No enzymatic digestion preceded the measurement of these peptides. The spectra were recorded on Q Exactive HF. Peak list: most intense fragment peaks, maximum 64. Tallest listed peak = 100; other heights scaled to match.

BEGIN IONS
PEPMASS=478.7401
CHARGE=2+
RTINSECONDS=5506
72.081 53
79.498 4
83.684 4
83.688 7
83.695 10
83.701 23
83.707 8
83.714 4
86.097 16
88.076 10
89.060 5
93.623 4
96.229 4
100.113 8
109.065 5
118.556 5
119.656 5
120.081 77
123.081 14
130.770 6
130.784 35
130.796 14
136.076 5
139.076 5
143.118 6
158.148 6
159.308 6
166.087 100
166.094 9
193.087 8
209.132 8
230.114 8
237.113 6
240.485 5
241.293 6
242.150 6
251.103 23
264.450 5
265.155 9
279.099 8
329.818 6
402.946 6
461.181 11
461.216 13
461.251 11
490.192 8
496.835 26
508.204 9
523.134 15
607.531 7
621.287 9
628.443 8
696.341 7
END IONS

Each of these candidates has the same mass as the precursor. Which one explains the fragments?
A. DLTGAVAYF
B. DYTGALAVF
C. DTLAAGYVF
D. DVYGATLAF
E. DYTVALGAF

DYTGALAVF, choice B. Totals of matched b and y ions: 1 for A, 5 for B, 2 for C, 1 for D and 2 for E.

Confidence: 0.98
Annotated peaks: 166.087 y1 | 120.081 imm F | 72.081 imm V | 251.103 a2 | 86.097 imm L/I | 265.155 y2 | 621.287 b6 | 508.204 b5 | 279.099 b2 | 230.114 int TGA | 490.192 b5-H2O | 242.150 int GAL | 136.076 imm Y